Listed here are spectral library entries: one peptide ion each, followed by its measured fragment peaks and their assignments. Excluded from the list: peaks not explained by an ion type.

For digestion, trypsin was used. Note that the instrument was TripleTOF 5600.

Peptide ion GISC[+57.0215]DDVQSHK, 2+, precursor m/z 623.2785
[129.1013, 38] y1-H2O+
[143.1181, 370] a2+
[171.1102, 163] b2+
[284.1707, 146] y2+
[371.1969, 135] y3+
[499.2585, 123] y4+
[538.2173, 106] y9++
[598.3353, 87] y5+
[648.2345, 29] b6+
[713.3594, 29] y6+
[988.4228, 160] y8+
[1075.4457, 211] y9+
[1099.4548, 32] b10+
[1245.5470, 999] parent+
Reliability: secure

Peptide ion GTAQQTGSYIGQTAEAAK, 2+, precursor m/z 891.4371
[147.1134, 180] y1+
[212.1033, 241] b3-H2O+
[218.1541, 220] y2+
[289.1871, 220] y3+
[340.1583, 461] b4-H2O+
[358.1725, 242] b4+
[418.2305, 203] y4+
[468.2173, 249] b5-H2O+
[486.2246, 246] b5+
[489.2592, 282] y5+
[569.2782, 207] b6-H2O+
[587.2753, 160] b6+
[590.3206, 307] y6+
[713.3091, 180] b8-H2O+
[718.3747, 132] y7+
[775.3993, 999] y8+
[876.3758, 222] b9-H2O+
[882.4272, 447] parent-H2O++
[882.9136, 120] parent-NH3++
[888.4736, 428] y9+
[1007.4683, 181] b10+
[1051.5355, 340] y10+
[1138.5853, 441] y11+
[1195.5798, 732] y12+
[1296.6494, 673] y13+
[1407.6559, 120] y14-NH3+
Reliability: secure

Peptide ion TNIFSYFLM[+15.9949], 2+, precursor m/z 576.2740
[120.0818, 465] imm(F)
[136.0786, 320] imm(Y)
[166.0546, 999] y1+
[215.1391, 260] y2-CH4SO+
[216.0977, 697] b2+
[223.1063, 193] int. SY-CO
[251.1001, 150] int. SY
[279.1378, 727] y2+
[329.1776, 232] b3+
[380.1573, 205] int. FSY-H2O
[398.1717, 232] int. FSY
[476.2546, 123] b4+
[511.2522, 131] int. IFSY
[589.2628, 159] y4+
[676.2902, 68] y5+
[708.3414, 69] b6-H2O+
[709.3322, 171] b6-NH3+
[726.3445, 111] b6+
[856.4000, 124] b7-NH3+
[873.4010, 109] b7+
Reliability: secure

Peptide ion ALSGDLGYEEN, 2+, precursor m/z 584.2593
[136.0738, 324] imm(Y)
[185.1313, 365] b2+
[244.0909, 999] y2-H2O+
[260.0870, 606] int. SGD
[262.1001, 396] y2+
[293.1135, 202] int. YE
[373.1329, 343] y3-H2O+
[391.1396, 505] y3+
[426.2047, 323] b5-H2O+
[444.2085, 242] b5+
[539.2790, 162] b6-H2O+
[557.2854, 557] b6+
[611.2354, 223] y5+
[724.3168, 221] y6+
[759.3676, 185] b8-H2O+
[777.3804, 465] b8+
[906.4302, 320] b9+
[1017.4495, 188] b10-H2O+
[1035.4524, 349] b10+
Reliability: secure

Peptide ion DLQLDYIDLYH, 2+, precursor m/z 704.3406
[110.0718, 183] imm(H)
[136.0782, 274] imm(Y)
[201.1262, 934] a2+
[229.1227, 741] b2+
[242.1512, 183] int. LQ
[319.1361, 401] y2+
[339.1606, 183] b3-H2O+
[357.1770, 999] b3+
[432.2221, 251] y3+
[470.2549, 315] b4+
[547.2571, 571] y4+
[581.7709, 282] y9-NH3++
[585.2931, 350] b5+
[660.3339, 253] y5+
[823.3914, 468] y6+
[938.4145, 465] y7+
[1051.5045, 482] y8+
Reliability: secure